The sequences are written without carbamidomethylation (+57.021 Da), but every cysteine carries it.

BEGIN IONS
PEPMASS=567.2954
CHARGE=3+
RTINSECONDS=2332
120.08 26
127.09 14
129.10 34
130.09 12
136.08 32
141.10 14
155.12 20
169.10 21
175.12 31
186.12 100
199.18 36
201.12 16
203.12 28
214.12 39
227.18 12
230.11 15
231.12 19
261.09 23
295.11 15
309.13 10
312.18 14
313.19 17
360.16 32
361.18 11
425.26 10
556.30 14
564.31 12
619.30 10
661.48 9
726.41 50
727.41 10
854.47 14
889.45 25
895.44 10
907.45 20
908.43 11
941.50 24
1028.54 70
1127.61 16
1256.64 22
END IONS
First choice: NVVMEVSSQGLMLHR
Confidence: very high
PTMs: none | Theoretical neutral mass: 1698.8545 Da | Matched intensity: 58% | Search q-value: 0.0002 | Protein: UDP-N-acetylmuramoyl-L-alanyl-D-glutamate--2,6-diaminopimelate ligase (murE, B0ME97) | Residues: 173-187 | Neutral mass: 1698.864 Da
Peak annotations: y1 (175.12); y2 (312.18); y3 (425.26); y4 (556.30); y6 (726.41); y7 (854.47); y8 (941.50); y9 (1028.54); y10 (1127.61); y10(2+) (564.31); y11 (1256.64); b2 (214.12); b3 (313.19); a2 (186.12); int(VM-CO) (203.12); int(VM) (231.12); int(ME) (261.09); int(VME) (360.16)

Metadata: The study covers Anaerostipes caccae and Pseudoramibacter alactolyticus. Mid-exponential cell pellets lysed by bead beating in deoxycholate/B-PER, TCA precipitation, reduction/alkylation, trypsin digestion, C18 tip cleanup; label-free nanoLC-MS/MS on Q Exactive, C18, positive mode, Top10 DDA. Digestion was done with trypsin. Spectra were acquired by HCD fragmentation; the instrument was Q Exactive.